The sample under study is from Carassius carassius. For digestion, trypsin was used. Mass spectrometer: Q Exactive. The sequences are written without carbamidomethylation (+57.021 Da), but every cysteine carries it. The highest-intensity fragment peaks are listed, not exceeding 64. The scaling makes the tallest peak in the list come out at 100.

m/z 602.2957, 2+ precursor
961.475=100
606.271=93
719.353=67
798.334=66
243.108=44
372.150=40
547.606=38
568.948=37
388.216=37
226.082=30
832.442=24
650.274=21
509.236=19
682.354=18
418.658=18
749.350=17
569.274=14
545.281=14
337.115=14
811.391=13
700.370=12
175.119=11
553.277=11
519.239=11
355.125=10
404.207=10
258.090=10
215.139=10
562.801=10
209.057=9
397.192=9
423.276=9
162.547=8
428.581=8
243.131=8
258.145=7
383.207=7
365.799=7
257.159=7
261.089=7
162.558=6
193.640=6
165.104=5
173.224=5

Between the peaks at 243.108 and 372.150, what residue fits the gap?
Taking the difference yields 129.042, in agreement with glutamate (E), residue mass 129.043.

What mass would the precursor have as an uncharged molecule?
1202.577 Da. Working: subtract the proton mass 1.00728 from the m/z, then multiply by 2.

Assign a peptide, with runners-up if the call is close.
NQELISDEQK
Confidence: 99%

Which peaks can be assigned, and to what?
  215.139 int. EL-CO
  226.082 b2-NH3
  243.108 b2
  243.131 int. EL
  257.159 y2-H2O
  258.145 y2-NH3
  355.125 b3-NH3
  372.150 b3
  404.207 y3
  519.239 y4
  606.271 y5
  719.353 y6
  832.442 y7
  961.475 y8